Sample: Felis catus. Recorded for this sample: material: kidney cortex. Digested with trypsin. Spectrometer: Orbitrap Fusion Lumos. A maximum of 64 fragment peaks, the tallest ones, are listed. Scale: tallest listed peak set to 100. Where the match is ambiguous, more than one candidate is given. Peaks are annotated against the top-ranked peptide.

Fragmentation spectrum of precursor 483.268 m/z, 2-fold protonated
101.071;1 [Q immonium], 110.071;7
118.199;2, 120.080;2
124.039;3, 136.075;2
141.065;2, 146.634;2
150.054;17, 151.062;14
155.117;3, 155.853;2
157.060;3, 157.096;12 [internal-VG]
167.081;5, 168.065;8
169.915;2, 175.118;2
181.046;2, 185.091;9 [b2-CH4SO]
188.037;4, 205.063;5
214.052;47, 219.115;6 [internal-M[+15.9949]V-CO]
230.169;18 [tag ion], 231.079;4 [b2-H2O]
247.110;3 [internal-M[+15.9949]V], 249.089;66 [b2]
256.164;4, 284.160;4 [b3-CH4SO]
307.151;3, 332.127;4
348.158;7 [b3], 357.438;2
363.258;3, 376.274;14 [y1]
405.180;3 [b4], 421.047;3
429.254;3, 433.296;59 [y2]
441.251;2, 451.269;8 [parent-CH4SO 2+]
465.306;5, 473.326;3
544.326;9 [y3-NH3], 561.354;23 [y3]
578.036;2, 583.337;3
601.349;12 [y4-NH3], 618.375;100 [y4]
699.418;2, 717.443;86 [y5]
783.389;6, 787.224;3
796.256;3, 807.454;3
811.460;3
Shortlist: {"TM[+15.9949]VGQGK[+229.1629]": "99%"}
Elemental formula: C37[13C]4H73N10[15N]O13S | Calculated monoisotopic mass: 964.5215 Da | Explained intensity: 70% | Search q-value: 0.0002 | From protein: Multifunctional fusion protein (ALDH4A1, A0ABI7YPM2) | Location: 147-153 | Protein's organism: Felis catus | Precursor neutral mass: 964.521 Da | Order not fixed by the main ion series: T1-M2